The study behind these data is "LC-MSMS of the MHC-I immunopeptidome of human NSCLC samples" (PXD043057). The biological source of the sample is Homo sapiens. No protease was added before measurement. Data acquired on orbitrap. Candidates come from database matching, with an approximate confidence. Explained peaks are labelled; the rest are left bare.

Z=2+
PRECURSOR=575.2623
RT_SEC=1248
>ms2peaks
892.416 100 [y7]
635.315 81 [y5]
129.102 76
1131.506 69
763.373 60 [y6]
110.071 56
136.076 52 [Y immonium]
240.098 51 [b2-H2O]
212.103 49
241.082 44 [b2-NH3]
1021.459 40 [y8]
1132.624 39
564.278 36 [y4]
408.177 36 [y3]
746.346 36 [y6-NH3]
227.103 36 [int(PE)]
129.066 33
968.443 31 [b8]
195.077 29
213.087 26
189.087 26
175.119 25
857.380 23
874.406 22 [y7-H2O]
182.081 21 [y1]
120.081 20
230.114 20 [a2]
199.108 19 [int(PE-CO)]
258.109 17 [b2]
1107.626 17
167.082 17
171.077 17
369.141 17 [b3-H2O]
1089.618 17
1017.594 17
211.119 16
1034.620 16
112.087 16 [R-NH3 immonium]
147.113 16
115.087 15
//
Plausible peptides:
#1 QEEQARPEY - confident, 99%
Precursor error: +0.2 ppm
Intensity explained: 54%
Cleavages seen: 7 of 8
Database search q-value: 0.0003
Observed mass: 1148.510 Da